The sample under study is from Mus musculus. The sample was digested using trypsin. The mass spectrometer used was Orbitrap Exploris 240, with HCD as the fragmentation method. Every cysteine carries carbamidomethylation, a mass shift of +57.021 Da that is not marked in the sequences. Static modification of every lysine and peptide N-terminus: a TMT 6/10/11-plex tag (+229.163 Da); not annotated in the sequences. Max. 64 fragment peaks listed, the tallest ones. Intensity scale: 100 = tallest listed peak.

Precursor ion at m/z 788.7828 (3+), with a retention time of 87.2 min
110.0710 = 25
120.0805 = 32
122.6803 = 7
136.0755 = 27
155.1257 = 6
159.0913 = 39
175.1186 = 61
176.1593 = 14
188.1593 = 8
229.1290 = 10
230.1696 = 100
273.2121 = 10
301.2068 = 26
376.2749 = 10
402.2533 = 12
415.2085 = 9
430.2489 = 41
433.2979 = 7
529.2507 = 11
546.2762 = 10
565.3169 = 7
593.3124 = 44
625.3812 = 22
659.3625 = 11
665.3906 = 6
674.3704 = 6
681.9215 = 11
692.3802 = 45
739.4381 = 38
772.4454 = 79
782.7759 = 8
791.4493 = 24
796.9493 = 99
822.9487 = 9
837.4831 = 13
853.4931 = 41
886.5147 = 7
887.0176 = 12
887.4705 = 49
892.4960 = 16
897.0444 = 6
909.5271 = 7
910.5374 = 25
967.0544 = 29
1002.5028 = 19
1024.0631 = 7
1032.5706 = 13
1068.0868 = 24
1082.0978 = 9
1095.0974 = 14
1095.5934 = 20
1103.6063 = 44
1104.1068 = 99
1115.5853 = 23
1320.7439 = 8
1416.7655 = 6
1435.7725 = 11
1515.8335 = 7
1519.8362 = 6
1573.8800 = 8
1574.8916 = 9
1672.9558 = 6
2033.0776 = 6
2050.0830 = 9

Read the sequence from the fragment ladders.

The precursor is at m/z 788.7828, its charge is 3+, and its neutral mass is 2363.327 Da.

y series, read from the C-terminus, beginning at water plus a proton (19.018):
y1 175.1186: +156.1008 = R
y? 546.2762: +371.1576 = a stretch of undetermined residues
y? 659.3625: +113.0863 = L/I
y? 772.4454: +113.0829 = L/I
y? 887.4705: +115.0251 = D
y? 1002.5028: +115.0323 = D
y? 1115.5853: +113.0825 = L/I
y? 1573.8800: +458.2947 = possibly K(+229.16) + T (order not shown)
y? 1672.9558: +99.0758 = V
Intact peptide (MH+) less the final y ion: 691.38 = a stretch of undetermined residues

From a start of one proton (1.007), the b ions read from the N-terminal end:
b1 301.2068: +300.1995 = A with the terminal +229.16
b2 430.2489: +129.0421 = E
b3 593.3124: +163.0635 = Y
b4 692.3802: +99.0678 = V
b5 791.4493: +99.0691 = V
b6 892.4960: +101.0467 = T

The complement of y 1115.5853 lies 357.26 from b 892.4960: K(+229.16)

Putting the steps together: AEYVVTKLDDLL<gap 371.1576>R. This is not a full sequence. I and L are not distinguished.

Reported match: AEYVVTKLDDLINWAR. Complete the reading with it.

The gap of 371.1576 is NWA, calculated 371.159.
Whole peptide: calculated 2363.325 Da, measured 2363.327.

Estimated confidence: confident
Ions assigned: 230.1696 is tag ion | 796.9493 is b10^2+ | 772.4454 is y6 | 175.1186 is y1 | 887.4705 is y7 | 692.3802 is b4 | 593.3124 is b3 | 853.4931 is b11^2+ | 430.2489 is b2 | 159.0913 is immonium W | 739.4381 is b9^2+ | 967.0544 is b13^2+ | 136.0755 is immonium Y | 301.2068 is b1 | 791.4493 is b5 | 1115.5853 is y9 | 625.3812 is b7^2+ | 1002.5028 is y8 | 892.4960 is b6 | 1032.5706 is y15^2+ | 402.2533 is a2 | 887.0176 is y13^2+ M+1 | 529.2507 is y4-NH3 | 681.9215 is b8^2+ | 659.3625 is y5 | 229.1290 is y2-NH3 | 273.2121 is a1 | 546.2762 is y4 | 415.2085 is y3-NH3 | 1574.8916 is b10-H2O | 782.7759 is precursor-H2O^3+ | 1573.8800 is y11 | 886.5147 is y13^2+ | 1024.0631 is y15-NH3^2+ | 565.3169 is a3 | 1672.9558 is y12 | 674.3704 is b4-H2O